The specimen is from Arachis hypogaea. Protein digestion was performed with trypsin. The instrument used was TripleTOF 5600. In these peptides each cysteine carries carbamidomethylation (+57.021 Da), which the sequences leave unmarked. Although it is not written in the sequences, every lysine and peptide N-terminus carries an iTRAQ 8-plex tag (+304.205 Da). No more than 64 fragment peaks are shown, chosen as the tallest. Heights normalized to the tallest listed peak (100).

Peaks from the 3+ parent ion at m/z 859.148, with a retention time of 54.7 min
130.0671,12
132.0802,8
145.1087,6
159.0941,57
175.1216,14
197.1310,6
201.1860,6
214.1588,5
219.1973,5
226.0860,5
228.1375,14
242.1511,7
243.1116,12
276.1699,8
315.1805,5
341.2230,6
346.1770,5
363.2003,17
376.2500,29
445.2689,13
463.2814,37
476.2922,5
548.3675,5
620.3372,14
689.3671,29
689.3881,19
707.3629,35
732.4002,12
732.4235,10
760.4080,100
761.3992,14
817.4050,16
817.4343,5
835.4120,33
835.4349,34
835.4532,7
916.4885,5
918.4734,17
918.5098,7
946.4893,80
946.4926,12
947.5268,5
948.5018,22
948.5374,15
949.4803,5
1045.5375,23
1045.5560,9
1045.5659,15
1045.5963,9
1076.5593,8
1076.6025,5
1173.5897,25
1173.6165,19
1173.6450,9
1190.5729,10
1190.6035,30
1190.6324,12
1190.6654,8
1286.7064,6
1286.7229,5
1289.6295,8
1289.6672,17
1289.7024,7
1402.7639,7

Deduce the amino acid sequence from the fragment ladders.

The precursor has m/z 859.148 and charge 3+, which gives a neutral mass of 2574.422 Da.

The y series goes from the C-terminus, and its starting value is water plus a proton (19.018):
y1 175.1216: +156.1038 = R
y2 276.1699: +101.0483 = T
y3 363.2003: +87.0304 = S
y4 476.2922: +113.0919 = L/I
y6 620.3372: +144.0450 = a mass that would fit G + S
y7 707.3629: +87.0257 = S
y8 835.4349: +128.0720 = Q
y9 948.5018: +113.0669 = L/I
y10 1076.5593: +128.0575 = Q
y11 1190.6035: +114.0442 = N
y12 1289.6672: +99.0637 = V
y13 1402.7639: +113.0967 = L/I
From the final y ion to the whole peptide (MH+): 1172.67 = an open gap

From the N-terminus, the b series, with one proton (1.007) as its origin:
b1 376.2500: +375.2427 = A with the terminal +304.21
b2 463.2814: +87.0314 = S
b4 689.3671: +226.0857 = a mass that would fit E + P
b5 760.4080: +71.0409 = A
b6 946.4926: +186.0846 = W
b7 1045.5659: +99.0733 = V
b8 1173.6165: +128.0506 = Q
b9 1286.7064: +113.0899 = L/I

From these steps alone: AS(226.0857 Da)AWVQLVNQLQS(144.0450 Da)LSTR. Each L may be isoleucine.

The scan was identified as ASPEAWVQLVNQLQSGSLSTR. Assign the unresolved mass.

The gap of 226.0857 is PE, calculated 226.095.
The gap of 144.0450 is GS, calculated 144.053.
Total: 2574.371 Da calculated, 2574.422 Da from the precursor.

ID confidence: almost certain
Labelled peaks: 175.1216 = y1 +R, 276.1699 = y2 +T, 363.2003 = y3 +S, 476.2922 = y4 +L, 620.3372 = y6 +GS, 707.3629 = y7 +S, 835.4349 = y8 +Q, 948.5018 = y9 +L, 1076.5593 = y10 +Q, 1190.6035 = y11 +N, 1289.6672 = y12 +V, 1402.7639 = y13 +L, 376.2500 = b1 +A, 463.2814 = b2 +S, 689.3671 = b4 +PE, 760.4080 = b5 +A, 946.4926 = b6 +W, 1045.5659 = b7 +V, 1173.6165 = b8 +Q, 1286.7064 = b9 +L, 346.1770 = y3-NH3, 817.4050 = y8-H2O, 1173.5897 = y11-NH3, 445.2689 = b2-H2O, 732.4235 = a5, 242.1511 = QL internal, 159.0941 = W immonium